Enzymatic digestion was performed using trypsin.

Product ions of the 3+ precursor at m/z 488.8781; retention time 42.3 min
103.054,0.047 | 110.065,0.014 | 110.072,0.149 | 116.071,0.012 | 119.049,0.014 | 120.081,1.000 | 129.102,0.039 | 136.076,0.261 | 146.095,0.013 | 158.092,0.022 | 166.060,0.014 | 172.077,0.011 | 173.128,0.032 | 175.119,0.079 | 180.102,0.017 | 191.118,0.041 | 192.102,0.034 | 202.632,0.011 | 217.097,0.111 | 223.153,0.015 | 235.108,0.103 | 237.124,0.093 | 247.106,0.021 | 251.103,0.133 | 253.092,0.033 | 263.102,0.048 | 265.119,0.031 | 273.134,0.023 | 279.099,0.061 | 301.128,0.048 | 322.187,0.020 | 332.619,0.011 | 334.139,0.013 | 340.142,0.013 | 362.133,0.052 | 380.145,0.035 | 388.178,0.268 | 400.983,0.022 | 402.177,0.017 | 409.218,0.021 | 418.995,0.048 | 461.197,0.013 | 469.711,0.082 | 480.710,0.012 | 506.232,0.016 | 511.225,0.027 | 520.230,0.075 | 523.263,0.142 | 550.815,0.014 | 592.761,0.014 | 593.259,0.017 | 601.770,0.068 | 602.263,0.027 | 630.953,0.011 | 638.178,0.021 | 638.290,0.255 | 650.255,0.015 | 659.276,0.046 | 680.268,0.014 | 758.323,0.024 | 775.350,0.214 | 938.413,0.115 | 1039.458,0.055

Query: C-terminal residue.
R, that is, arginine.

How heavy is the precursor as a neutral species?
The value is 1463.612 Da, the product of (m/z − 1.00728) and 3.

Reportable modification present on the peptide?
Modifications to report: none.

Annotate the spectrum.
  110.072 immonium H
  120.081 immonium F
  136.076 immonium Y
  158.092 y1-NH3
  175.119 y1
  235.108 a2
  237.124 internal YT-CO
  247.106 internal YT-H2O
  251.103 internal DY-CO
  253.092 internal HD
  263.102 b2
  265.119 internal YT
  273.134 internal YH-CO
  279.099 internal DY
  301.128 internal YH
  322.187 y2
  362.133 internal DYT-H2O
  380.145 internal DYT
  388.178 y6^2+
  402.177 internal TYH
  409.218 y3
  461.197 y7-NH3^2+
  469.711 y7^2+
  506.232 y4-NH3
  511.225 y8-H2O^2+
  520.230 y8^2+
  523.263 y4
  592.761 y9-H2O^2+
  593.259 y9-NH3^2+
  601.770 y9^2+
  638.290 y5
  659.276 y10^2+
  758.323 y6-NH3
  775.350 y6
  938.413 y7
  1039.458 y8

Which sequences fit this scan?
{"FDYTYHDNSFR": "99%"}